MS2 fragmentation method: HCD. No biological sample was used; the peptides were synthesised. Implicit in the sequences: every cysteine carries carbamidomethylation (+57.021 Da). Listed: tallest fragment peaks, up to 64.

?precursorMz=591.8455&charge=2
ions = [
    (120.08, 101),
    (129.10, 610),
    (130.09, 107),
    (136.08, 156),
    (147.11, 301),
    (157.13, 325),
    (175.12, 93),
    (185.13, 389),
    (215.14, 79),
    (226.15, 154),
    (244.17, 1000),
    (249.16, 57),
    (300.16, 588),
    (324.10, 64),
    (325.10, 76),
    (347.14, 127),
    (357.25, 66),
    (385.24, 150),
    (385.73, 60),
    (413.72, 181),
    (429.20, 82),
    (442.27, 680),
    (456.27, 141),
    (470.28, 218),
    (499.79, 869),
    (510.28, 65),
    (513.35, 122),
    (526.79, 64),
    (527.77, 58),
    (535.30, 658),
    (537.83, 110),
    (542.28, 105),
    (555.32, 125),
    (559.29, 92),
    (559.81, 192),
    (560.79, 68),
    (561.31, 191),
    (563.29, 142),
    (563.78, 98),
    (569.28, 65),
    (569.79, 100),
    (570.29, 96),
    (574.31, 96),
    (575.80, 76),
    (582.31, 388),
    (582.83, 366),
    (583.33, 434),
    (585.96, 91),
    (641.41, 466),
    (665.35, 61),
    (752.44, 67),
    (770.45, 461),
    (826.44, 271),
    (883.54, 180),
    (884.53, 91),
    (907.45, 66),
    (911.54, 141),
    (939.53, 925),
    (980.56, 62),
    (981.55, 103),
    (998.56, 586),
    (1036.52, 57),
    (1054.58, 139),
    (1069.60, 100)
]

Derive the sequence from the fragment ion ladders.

The precursor sits at m/z 591.8455 with charge 2+, so the neutral mass is 1181.676 Da.

Reading from the C-terminal end, the y series starts at water plus a proton (19.018):
y1 147.11: +128.09 = K
y2 244.17: +97.06 = P
y3 357.25: +113.08 = L/I
y4 513.35: +156.10 = R
y5 641.41: +128.06 = Q
y6 770.45: +129.04 = E
y7 883.54: +113.09 = L/I
y8 998.56: +115.02 = D
y9 1069.60: +71.04 = A
Remainder from the last y ion to MH+: 113.08 = L/I

Starting from a proton (1.007), the b series reads from the N-terminus:
b2 185.13: +184.12 = a gap, perhaps A + L/I
b3 300.16: +115.03 = D
b5 542.28: +242.12 = a gap, perhaps E + L/I, or K + N, or N + Q
b7 826.44: +284.16 = a gap, perhaps Q + R
b8 939.53: +113.09 = L/I
Step from the last b ion to MH+ less water: 225.14 = a gap, perhaps K + P

The spectrum is assigned to LADLEQRLPK, calculated mass 1181.677 Da. Caveat: nothing in these steps tells L from I.

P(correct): 0.99
Labelled peaks:
147.11 y1
244.17 y2
357.25 y3
513.35 y4
641.41 y5
770.45 y6
385.73 y6(2+)
883.54 y7
442.27 y7(2+)
998.56 y8
499.79 y8(2+)
1069.60 y9
535.30 y9(2+)
185.13 b2
300.16 b3
542.28 b5
826.44 b7
413.72 b7(2+)
939.53 b8
129.10 y1-H2O
130.09 y1-NH3
226.15 y2-H2O
752.44 y6-H2O
980.56 y8-H2O
526.79 y9-NH3(2+)
510.28 b9-NH3(2+)
157.13 a2
583.33 parent-NH3(2+)
429.20 internal ADLE